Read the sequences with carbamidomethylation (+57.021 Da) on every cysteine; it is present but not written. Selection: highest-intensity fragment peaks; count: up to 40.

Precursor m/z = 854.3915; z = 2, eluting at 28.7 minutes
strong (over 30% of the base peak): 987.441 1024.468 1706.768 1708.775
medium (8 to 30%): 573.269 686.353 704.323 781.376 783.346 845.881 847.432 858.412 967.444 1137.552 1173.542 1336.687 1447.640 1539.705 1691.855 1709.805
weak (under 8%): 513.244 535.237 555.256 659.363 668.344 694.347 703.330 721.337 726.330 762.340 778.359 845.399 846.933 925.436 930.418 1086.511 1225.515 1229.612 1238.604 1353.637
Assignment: FLNCSVGFGGSCFQK
Confidence: 90%
PTMs: only the fixed ones | Chemical formula: C75H110N20O22S2 | Theoretical neutral mass: 1706.7545 Da | Precursor mass error: +8.2 ppm | Cleavages seen: 6 of 14 | Order not shown by the fragments: F1-C4, G10-K15
Explained peaks:
726.330,y6
783.346,y7
930.418,y8
987.441,y9
1086.511,y10
1173.542,y11
535.237,b4
721.337,b6
778.359,b7
925.436,b8
703.330,b6-H2O
845.881,precursor-NH3(2+)

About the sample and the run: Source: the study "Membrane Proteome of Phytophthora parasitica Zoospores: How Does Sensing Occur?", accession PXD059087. In terms of species, the sample is from Phytophthora nicotianae. Sample conditions: material: zoospore flagella membrane fraction; time: zoospore stage; medium: V8 liquid medium, then 2% water agar for 7 days, zoospores released in water; extract: membrane-enriched (Mem-PER), SDS-PAGE gel band in-gel tryptic digest. The peptides result from digestion with trypsin. Data acquired on timsTOF Pro.